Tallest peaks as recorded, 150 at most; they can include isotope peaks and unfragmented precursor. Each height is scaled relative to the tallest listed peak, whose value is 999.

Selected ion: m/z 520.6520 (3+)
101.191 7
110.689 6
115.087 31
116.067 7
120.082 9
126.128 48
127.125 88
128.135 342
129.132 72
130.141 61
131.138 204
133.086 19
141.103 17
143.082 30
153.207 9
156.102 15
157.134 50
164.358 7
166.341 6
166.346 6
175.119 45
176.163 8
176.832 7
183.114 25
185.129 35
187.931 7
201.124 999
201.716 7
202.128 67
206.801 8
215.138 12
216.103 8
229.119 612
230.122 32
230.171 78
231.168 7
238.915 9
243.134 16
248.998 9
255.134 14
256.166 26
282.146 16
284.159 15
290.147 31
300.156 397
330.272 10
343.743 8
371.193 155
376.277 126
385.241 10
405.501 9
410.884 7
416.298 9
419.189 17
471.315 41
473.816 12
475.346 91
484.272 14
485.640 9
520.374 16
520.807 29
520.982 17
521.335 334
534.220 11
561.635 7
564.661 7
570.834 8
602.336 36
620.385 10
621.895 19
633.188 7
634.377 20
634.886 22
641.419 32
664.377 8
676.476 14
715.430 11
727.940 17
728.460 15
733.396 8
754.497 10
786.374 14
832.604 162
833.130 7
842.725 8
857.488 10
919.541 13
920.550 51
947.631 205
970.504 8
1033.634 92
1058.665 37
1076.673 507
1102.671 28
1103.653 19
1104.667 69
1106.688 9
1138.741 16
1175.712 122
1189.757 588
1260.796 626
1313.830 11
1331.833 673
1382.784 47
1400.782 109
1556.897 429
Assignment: DLAALEDK(+229.16)VK(+229.16)
Confidence: 99%
Modified residues: a TMT 6/10/11-plex tag on K8 and a TMT 6/10/11-plex tag on K10; Formula: C64[13C]8H124N14[15N]2O21; Bond coverage: 8 of 9; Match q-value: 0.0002; Source protein: Spectrin alpha chain, non-erythrocytic 1 (Sptan1, P16546); Residues: 303-312; Organism: Mus musculus; Observed mass: 1558.934 Da; Order taken from the database: D1-L2
Matched peaks:
ion	m/z
a2	201.124
y8	1331.833
y7	1260.796
b2	229.119
y6	1189.757
y5	1076.673
b3	300.156
reporter	128.135
y4	947.631
reporter	131.138
y3	832.604
b4	371.193
y1	376.277
y2	475.346
reporter	127.125
tag ion	230.171
reporter	129.132
a2 iso1	202.128
reporter	130.141
internal LA-CO	157.134
reporter	126.128
y5-H2O	1058.665
internal EDK(+229.16)	602.336
internal LA	185.129
b2 iso1	230.122
internal AA-CO	115.087
internal AA	143.082
internal LAA	256.166
y7-H2O²⁺	621.895
b3-H2O	282.146
internal LE	243.134
b5	484.272
internal LE-CO	215.138
y8-H2O	1313.830

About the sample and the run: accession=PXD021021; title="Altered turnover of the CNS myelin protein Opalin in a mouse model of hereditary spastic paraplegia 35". The sample was prepared from Mus musculus. Recorded for this sample: material: brain myelin; mixed conditions: wild type and FA2H knockout at 6, 13 and 17 months. Enzymatic digestion was performed using trypsin. Run on LTQ Orbitrap Velos. Where isotope peaks gave a fragment's charge, it was converted to its singly charged m/z.